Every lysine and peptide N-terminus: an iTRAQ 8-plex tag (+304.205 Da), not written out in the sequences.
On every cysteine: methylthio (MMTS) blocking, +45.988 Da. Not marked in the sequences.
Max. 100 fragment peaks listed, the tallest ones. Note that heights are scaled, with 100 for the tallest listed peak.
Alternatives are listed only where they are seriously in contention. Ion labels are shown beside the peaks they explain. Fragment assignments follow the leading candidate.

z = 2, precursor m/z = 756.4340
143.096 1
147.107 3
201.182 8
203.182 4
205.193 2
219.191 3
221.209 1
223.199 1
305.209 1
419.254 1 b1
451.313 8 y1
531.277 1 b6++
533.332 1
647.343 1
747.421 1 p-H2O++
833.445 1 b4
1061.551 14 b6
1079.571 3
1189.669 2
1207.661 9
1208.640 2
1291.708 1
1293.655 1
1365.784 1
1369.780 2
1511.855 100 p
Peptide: NREELDK [85%]
Modifications: only the fixed ones; Molecular formula: C50[13C]14H110N18[15N]2O21; Calculated monoisotopic mass: 1510.8565 Da; Error: -2.0 ppm; Matched intensity: 72%; Bonds covered: 3 of 6; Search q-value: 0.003; Neutral mass: 1510.853 Da; Order taken from the database: R2-E4, L5-D6

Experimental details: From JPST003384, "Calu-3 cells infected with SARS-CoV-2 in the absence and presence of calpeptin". The sample material stems from Homo sapiens. Sample details: strain: Calu-3; material: cells. The peptides result from digestion with trypsin. Acquisition was done on TripleTOF 5600.